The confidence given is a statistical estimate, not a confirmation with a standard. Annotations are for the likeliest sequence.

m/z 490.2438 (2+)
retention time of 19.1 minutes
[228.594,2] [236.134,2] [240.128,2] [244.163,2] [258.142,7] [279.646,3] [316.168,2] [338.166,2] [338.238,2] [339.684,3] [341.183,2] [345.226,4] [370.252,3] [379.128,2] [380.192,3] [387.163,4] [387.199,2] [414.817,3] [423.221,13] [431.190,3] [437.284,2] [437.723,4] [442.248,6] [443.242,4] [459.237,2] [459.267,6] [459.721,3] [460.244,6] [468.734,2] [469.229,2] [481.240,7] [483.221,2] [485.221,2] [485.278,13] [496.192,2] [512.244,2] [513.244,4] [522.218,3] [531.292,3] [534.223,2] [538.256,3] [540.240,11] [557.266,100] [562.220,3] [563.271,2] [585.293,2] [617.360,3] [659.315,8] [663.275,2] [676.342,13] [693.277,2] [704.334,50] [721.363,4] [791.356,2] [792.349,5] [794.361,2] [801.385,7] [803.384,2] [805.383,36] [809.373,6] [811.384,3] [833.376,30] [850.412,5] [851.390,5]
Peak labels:
y3: 423.22
y4: 538.26
y6: 809.37
b3: 442.25
b4: 557.27
b5: 704.33
b6: 833.38
y2-H2O: 258.14
y6-H2O: 791.36
y6-NH3: 792.35
b4-NH3: 540.24
a5: 676.34
a6: 805.38
precursor-H2O++: 481.24
RDD internal: 387.16
Top candidate: [+57.0215]-LRDDFEK, probability 85%
Chemical formula: C42H66N12O15; Calculated monoisotopic mass: 978.4771 Da; Precursor mass error: -4.1 ppm; Explained intensity: 65%; Backbone bonds with an ion: 5 of 6; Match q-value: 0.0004; Protein: Thyroid hormone receptor-associated protein 3 (THRAP3, Q9Y2W1); Position in protein: 414-420; Order not shown by the fragments: R2-D3

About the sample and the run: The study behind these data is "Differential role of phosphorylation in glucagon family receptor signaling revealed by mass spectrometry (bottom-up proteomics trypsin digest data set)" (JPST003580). The biological source of the sample is Homo sapiens. Conditions of this sample: strain: FreeStyle 293-F; material: cells; treatment: glucagon (1-29); dose: 1 µM; time: 10 min. Enzymatic digestion was performed using trypsin.